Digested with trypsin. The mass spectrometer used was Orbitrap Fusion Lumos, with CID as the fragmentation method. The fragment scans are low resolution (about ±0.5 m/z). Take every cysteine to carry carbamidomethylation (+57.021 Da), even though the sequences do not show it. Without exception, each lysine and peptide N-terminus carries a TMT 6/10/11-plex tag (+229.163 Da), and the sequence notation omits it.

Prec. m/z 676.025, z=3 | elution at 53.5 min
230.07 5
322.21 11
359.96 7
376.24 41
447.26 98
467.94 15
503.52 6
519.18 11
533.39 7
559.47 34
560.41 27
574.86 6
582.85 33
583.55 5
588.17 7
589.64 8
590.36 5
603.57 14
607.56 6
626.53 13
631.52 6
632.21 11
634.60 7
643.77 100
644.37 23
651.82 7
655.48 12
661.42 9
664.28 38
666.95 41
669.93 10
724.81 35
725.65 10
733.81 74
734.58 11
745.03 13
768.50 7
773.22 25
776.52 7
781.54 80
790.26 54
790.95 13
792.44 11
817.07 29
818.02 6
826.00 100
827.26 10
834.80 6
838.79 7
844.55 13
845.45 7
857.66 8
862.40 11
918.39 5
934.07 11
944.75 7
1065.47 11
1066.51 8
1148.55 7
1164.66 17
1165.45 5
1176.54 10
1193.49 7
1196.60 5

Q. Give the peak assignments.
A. y1 at 376.24, y2 at 447.26, y4 at 661.42, y6 at 862.40, y9(2+) at 590.36, b7(2+) at 467.94, b8 at 1065.47, b8(2+) at 533.39, b9 at 1164.66, b9(2+) at 582.85, b10(2+) at 626.53, b12(2+) at 733.81, b13(2+) at 790.26, b14(2+) at 826.00, y4-NH3 at 644.37, y6-H2O at 844.55, b12-H2O(2+) at 724.81, b13-H2O(2+) at 781.54, b14-H2O(2+) at 817.07, b8 isotope at 1066.51

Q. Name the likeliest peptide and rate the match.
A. TSSNNNSMVSNTLAK (confidence 0.99)